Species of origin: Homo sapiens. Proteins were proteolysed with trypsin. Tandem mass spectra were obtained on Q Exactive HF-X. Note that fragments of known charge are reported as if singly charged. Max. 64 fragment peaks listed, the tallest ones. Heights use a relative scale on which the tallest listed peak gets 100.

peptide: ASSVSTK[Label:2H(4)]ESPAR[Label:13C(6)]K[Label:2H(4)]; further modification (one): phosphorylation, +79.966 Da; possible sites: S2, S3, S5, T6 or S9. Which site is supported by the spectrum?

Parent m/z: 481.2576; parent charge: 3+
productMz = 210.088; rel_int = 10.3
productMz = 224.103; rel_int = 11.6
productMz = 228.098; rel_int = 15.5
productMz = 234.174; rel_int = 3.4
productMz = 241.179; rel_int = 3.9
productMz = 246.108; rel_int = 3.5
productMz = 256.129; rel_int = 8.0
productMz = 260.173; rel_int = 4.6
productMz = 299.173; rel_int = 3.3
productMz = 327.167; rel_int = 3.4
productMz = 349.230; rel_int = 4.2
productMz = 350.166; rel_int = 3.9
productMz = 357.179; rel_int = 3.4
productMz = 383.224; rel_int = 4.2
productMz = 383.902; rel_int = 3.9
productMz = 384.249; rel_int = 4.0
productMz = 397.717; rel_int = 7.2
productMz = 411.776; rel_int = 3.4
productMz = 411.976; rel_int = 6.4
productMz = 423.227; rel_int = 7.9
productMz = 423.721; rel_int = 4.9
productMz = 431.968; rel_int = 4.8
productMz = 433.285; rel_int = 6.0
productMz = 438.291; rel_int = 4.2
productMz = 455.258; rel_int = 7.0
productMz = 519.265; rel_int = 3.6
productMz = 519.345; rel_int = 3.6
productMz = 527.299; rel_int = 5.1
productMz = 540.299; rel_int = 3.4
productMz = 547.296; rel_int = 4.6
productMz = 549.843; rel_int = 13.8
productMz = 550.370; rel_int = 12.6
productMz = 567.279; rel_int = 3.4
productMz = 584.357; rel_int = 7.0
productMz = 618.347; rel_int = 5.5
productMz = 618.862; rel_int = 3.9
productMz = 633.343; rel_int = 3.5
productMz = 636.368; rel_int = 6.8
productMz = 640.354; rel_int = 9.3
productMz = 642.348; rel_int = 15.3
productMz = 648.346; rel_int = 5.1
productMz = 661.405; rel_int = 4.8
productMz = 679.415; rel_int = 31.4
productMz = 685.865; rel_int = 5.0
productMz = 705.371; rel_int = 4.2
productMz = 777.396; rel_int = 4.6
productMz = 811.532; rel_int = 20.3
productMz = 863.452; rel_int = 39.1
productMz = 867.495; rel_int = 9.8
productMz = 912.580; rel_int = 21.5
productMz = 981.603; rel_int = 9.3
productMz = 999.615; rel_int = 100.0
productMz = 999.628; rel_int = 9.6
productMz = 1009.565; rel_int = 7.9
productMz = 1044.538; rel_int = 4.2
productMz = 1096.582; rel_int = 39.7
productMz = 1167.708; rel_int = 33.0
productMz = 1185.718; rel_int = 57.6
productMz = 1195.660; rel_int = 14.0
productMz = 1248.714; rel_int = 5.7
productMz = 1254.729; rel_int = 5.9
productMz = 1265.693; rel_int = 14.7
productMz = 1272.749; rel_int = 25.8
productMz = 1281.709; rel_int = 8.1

ASSVSTK[Label:2H(4)]ES[Phospho]PAR[Label:13C(6)]K[Label:2H(4)], modified at S9. The modification must be on S9, not on T6, to fit b8++ at 397.717, y7++ at 455.258 and y5 at 648.346. Fits S9, not S5: b8++ at 397.717, y7++ at 455.258 and y5 at 648.346. The assignment to S9 agrees with b8++ at 397.717, y7++ at 455.258 and y5 at 648.346, while the assignment to S3 does not.

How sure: 0.99
Peak assignments: b3-H2O (228.098), int. TK[Label:2H(4)] (234.174), y4++ (241.179), b3 (246.108), b4-H2O (327.167), b8++ (397.717), y7++ (455.258), y9-H2O++ (540.299), y10-H3PO4++ (549.843), y5-H3PO4 (550.370), y11-H2O++ (633.343), y11++ (642.348), y5 (648.346), y6-H3PO4 (679.415), y12++ (685.865), y6 (777.396), y7-H3PO4 (811.532), y8-H3PO4 (912.580), y9-H3PO4 (999.615), y11-H3PO4 (1185.718), y12-H3PO4 (1272.749)